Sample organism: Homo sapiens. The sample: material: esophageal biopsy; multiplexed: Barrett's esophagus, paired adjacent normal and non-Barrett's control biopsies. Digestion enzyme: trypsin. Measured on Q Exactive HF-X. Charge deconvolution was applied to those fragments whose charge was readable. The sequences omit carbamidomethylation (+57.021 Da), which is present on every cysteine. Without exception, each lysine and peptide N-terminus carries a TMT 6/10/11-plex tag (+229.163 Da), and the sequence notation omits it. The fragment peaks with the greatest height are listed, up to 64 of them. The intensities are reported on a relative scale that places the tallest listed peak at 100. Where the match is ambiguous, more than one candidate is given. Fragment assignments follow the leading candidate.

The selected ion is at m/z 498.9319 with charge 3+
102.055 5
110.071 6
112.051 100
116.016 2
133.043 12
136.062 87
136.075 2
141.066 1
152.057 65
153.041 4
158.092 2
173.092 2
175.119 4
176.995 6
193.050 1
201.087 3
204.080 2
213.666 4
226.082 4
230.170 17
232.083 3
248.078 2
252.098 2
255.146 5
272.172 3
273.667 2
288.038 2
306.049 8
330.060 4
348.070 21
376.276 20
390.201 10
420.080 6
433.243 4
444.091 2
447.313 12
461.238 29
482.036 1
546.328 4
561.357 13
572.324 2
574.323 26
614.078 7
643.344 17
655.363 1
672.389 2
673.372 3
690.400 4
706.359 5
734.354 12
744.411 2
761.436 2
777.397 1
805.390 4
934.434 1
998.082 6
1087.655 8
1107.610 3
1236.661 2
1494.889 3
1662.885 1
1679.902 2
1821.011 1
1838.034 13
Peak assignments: y1 376.276, y2 447.313, y3 561.357, y4 690.400, y5 761.436, b1 390.201, b2 461.238, b3 574.323, b4 734.354, b5 805.390, b6 934.434, y4-H2O 672.389, y4-NH3 673.372, y5-NH3 744.411, a2 433.243, a3 546.328, a4 706.359, a5 777.397, imm(E) 102.055, imm(C(cam)) 133.043, tag ion 230.170
Interpretation: CALCAENAK (99%)
Mods: only the fixed ones | Formula: C56[13C]8H109N15[15N]2O19S2 | Bond coverage: 8 of 8 | Neutral mass: 1493.774 Da | Stretches of unproven order: none